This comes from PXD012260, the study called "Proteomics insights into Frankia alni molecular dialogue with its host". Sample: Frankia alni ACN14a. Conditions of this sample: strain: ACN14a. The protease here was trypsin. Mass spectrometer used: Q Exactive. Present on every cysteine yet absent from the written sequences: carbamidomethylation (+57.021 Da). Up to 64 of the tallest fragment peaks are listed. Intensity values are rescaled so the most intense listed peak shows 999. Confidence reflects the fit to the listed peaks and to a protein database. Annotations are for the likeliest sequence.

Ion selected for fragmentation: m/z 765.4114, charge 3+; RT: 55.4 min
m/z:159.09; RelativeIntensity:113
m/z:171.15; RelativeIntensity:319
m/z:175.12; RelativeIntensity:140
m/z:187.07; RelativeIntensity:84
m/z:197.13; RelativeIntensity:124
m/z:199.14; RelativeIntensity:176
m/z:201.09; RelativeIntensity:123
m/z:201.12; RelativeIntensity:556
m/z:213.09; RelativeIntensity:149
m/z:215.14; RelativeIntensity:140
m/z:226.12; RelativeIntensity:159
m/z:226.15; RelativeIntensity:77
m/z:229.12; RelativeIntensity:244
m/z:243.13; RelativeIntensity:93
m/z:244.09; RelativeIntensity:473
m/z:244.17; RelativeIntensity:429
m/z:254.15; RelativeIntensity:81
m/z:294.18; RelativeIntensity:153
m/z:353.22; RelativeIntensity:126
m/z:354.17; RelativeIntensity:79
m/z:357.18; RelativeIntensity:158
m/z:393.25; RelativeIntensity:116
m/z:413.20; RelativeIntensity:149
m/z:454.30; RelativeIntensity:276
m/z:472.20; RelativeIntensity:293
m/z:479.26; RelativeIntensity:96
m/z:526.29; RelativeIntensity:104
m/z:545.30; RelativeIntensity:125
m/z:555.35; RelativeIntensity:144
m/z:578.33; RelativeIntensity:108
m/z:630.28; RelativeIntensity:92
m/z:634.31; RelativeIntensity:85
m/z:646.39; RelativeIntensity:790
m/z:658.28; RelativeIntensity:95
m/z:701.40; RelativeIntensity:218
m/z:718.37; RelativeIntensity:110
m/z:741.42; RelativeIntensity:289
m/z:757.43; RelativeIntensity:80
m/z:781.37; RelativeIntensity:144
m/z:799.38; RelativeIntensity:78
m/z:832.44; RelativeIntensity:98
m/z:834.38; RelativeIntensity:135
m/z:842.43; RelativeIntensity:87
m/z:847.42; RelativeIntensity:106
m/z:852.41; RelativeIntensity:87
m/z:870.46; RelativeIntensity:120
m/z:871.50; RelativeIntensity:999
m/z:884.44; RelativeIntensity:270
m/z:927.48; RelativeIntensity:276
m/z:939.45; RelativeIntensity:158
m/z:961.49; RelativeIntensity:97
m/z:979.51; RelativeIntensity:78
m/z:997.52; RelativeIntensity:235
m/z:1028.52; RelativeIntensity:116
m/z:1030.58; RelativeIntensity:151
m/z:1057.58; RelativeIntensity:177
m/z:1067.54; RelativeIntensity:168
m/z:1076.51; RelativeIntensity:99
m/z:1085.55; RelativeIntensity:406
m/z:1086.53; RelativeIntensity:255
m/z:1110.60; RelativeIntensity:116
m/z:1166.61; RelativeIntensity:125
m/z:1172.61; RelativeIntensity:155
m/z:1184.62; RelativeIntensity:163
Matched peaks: y2 +PK at 244.17; y4 +PL at 454.30; y5 +T at 555.35; y7 +GE at 741.42; y8 +E at 870.46; y9 +G at 927.48; y10 +T at 1028.52; y11 +G at 1085.55; y12 +V at 1184.62; b2 +VV at 199.14; b9 at 884.44; b10 +I at 997.52; b11 +I at 1110.60; y2-H2O at 226.15; y11-H2O at 1067.54; y12-H2O at 1166.61; b10-H2O at 979.51; a2 at 171.15; internal-GEG at 244.09; internal-DTPV at 413.20; internal-PVTDI at 526.29
ID: VVGDTPVTDIIVGTGEGETPLPK, very strong, 99%
PTMs: none | Formula: C101H168N24O36 | Cleavages seen: 12 of 22 | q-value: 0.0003 | Protein: Integral membrane protein (FRAAL5159, Q0RFE6) | Protein positions: 229-251 | Species: Frankia alni | Residues whose order the peaks leave open: G3-D9, G17-E18, P20-L21, P22-K23
Likely also present: MPSAVGYQPTLADEMGVLQER, 3+, precursor 764.70. Ions: y1 at 175.12; y4 at 545.30; y6 at 701.40; y7 at 832.44; b8 at 834.38; y9 at 1076.51